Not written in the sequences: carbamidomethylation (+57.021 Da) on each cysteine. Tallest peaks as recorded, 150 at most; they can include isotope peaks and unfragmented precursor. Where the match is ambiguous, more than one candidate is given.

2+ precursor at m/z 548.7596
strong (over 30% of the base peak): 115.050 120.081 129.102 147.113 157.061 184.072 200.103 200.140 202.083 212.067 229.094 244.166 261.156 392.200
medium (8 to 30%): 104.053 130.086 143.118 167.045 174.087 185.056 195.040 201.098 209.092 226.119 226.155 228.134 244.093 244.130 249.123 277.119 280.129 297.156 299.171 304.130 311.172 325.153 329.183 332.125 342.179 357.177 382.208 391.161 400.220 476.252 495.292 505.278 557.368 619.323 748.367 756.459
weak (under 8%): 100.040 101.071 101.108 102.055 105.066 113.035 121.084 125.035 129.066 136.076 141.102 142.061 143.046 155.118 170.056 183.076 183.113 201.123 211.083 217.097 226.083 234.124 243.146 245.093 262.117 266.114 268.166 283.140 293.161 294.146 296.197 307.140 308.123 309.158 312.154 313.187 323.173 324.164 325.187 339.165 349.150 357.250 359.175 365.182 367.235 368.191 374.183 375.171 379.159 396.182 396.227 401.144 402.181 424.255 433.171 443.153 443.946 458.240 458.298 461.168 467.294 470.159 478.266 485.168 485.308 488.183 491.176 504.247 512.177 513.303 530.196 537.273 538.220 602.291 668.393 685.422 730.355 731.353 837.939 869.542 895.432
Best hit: SNFENIMNK
Est. probability: 99%
Formula: C46H73N13O16S
Calculated monoisotopic mass: 1095.5019 Da
Matched intensity: 37%
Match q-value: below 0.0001
Protein match: Nucleotide sugar dehydrogenase (wbpA, A0A0B7GPC0)
Position in protein: 2-10
Measured neutral mass: 1095.505 Da
Ion assignments:
- K immonium, 101.108
- E immonium, 102.055
- M immonium, 104.053
- F immonium, 120.081
- F immonium isotope, 121.084
- y1-H2O, 129.102
- y1-NH3, 130.086
- y1, 147.113
- a2, 174.087
- b2-H2O, 184.072
- b2-NH3, 185.056
- b2, 202.083
- y2-H2O, 243.146
- y2-NH3, 244.130
- y2, 261.156
- b3-NH3, 332.125
- ENI-H2O internal, 339.165
- b3, 349.150
- ENI internal, 357.177
- NIM internal, 359.175
- y3-H2O, 374.183
- y3-NH3, 375.171
- NFE internal, 391.161
- y3, 392.200
- b4-NH3, 461.168
- FENI internal, 504.247
- y4, 505.278
- y5-NH3, 602.291
- y5, 619.323
- y6-H2O, 730.355
- y6-H2O isotope, 731.353
- y6, 748.367
- y7, 895.432
Likely interfering peptide: NNIAQVTIPK (2+, m/z 549.32): b2 229.094, y2 244.166, b3 342.179, y3 357.250, y4 458.298, y5 557.368, y6 685.422, y7 756.459, y8 869.542

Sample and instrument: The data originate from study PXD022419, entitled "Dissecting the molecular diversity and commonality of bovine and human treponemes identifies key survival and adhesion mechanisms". Sample details: material: cell pellet. The proteins had been digested by trypsin. Data were collected on Q Exactive.